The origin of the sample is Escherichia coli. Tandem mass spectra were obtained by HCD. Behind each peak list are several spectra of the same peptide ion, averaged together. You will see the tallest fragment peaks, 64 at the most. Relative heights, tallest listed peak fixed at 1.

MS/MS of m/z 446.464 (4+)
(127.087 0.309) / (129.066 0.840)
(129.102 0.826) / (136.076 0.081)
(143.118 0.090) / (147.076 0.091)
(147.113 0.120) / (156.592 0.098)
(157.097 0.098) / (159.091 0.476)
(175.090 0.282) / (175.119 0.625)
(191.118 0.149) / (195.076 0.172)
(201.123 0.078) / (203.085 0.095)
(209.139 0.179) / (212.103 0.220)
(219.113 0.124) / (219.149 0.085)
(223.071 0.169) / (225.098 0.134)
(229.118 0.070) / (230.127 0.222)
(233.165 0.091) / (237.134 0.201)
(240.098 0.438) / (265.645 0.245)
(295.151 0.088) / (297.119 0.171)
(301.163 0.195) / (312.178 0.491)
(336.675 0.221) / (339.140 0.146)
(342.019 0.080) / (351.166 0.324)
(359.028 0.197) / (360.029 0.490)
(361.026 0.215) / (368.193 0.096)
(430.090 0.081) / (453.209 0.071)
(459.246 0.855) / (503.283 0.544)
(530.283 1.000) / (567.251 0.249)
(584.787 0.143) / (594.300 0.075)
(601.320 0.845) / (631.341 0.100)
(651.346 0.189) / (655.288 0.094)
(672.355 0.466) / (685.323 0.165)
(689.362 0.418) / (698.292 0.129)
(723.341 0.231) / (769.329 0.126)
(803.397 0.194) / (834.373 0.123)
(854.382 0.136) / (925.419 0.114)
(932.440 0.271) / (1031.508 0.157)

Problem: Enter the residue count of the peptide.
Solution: It has 16 residues.

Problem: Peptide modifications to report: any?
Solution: None to report.

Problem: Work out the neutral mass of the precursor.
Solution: Take the m/z, subtract 1.00728, multiply what remains by 4, and you get 1781.827 Da.

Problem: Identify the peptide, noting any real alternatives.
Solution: EQGVNSHVEMAAAFHR
Match probability: 99%

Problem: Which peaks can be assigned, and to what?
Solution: 129.102 internal GV-CO, 156.592 y2++, 157.097 internal GV, 175.090 internal MA-CO, 175.119 y1, 191.118 internal AF-CO, 201.123 internal VE-CO, 203.085 internal MA, 209.139 internal HV-CO, 219.113 internal AF, 225.098 internal SH, 229.118 internal VE, 230.127 y3++, 237.134 internal HV, 240.098 b2-H2O, 265.645 y4++, 295.151 y2-NH3, 297.119 b3-H2O, 301.163 y5++, 312.178 y2, 339.140 internal NSH, 453.209 internal SHVE, 459.246 y3, 530.283 y4, 584.787 y10++, 601.320 y5, 672.355 y6, 685.323 y12++, 803.397 y7, 834.373 b8-NH3, 932.440 y8, 1031.508 y9

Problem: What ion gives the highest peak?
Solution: Peak m/z 530.283 -> y4: the last 4 residues (AFHR), charge 1+.

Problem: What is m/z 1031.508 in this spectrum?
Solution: Peak at m/z 1031.508, assigned y9: the last 9 residues (VEMAAAFHR), charge 1+.

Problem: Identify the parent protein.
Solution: Phosphoribosylformylglycinamidine synthase (purL, P15254), residues 1047 to 1062.

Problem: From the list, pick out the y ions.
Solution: y1, y2, y3, y4, y5, y6, y7, y8, y9, y10 and y12.